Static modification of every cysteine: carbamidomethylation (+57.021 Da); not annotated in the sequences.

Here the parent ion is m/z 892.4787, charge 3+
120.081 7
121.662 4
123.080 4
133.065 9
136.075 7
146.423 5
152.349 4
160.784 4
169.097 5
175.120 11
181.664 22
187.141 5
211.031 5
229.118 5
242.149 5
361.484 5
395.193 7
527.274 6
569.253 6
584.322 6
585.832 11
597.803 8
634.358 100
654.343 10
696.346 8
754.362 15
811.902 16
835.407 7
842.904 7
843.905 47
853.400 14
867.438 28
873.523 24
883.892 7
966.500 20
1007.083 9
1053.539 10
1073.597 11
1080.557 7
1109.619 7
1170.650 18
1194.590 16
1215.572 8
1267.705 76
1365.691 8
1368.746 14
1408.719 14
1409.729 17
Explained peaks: 120.08 [imm F], 136.08 [imm Y], 169.10 [internal PA], 175.12 [y1], 229.12 [internal VE], 395.19 [internal PPAE], 585.83 [y10++], 597.80 [b10++], 634.36 [y11++], 654.34 [b11++], 696.35 [b12-NH3++], 754.36 [b6], 867.44 [b7], 873.52 [y7], 966.50 [b8], 1073.60 [y9], 1080.56 [b9], 1170.65 [y10], 1194.59 [b10], 1267.71 [y11], 1368.75 [y12], 1408.72 [b12], 1409.73 [b12 isotope]
Putative IDs:
1. TRDYAFIVNNLTPPAEPFLVELR [high, 99%]
PTMs: none
Formula: C124H191N31O35
Calculated mass: 2674.4119 Da
Backbone bonds with an ion: 11 of 22
Source protein: Uncharacterized protein Rv0036c (Rv0036c, P9WM91)
Neutral mass: 2674.414 Da
Order not fixed by the main ion series: T1-F6, A15-E16, P17-L22

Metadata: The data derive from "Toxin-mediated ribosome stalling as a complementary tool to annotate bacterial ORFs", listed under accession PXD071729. The sample derives from Mycobacterium tuberculosis H37Rv. Digestion enzyme: trypsin. Mass spectrometer: Orbitrap Eclipse.